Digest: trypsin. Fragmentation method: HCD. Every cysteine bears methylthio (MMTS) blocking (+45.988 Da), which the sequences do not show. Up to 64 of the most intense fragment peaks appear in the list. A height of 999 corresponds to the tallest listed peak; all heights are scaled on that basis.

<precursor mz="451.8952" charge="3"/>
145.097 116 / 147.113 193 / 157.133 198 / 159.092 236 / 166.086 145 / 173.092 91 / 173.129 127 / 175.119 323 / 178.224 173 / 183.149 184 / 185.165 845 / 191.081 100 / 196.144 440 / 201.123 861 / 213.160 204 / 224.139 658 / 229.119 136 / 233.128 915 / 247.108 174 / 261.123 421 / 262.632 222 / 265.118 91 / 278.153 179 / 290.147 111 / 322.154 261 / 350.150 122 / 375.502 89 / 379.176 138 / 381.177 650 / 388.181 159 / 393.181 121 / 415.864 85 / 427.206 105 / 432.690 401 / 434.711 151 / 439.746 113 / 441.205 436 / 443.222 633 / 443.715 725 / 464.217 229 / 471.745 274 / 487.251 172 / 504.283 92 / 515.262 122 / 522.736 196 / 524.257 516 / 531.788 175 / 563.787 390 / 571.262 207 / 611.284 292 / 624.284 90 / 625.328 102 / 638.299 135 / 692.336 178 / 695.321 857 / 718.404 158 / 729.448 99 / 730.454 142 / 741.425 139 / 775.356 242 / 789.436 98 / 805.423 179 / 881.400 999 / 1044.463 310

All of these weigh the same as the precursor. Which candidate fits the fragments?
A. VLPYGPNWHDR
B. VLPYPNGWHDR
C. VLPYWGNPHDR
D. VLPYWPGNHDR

(C)
Matches (b and y ions) = 9 for A, 9 for B, 13 for C and 10 for D.

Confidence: confident
Annotation:
159.092,immonium W
175.119,y(1)
185.165,a(2)
213.160,b(2)
262.632,y(4)^2
290.147,y(2)
381.177,y(9)^3
427.206,y(3)
432.690,y(7)-NH3^2
441.205,y(7)^2
522.736,y(8)^2
524.257,y(4)
571.262,y(9)^2
638.299,y(5)
695.321,y(6)
881.400,y(7)
1044.463,y(8)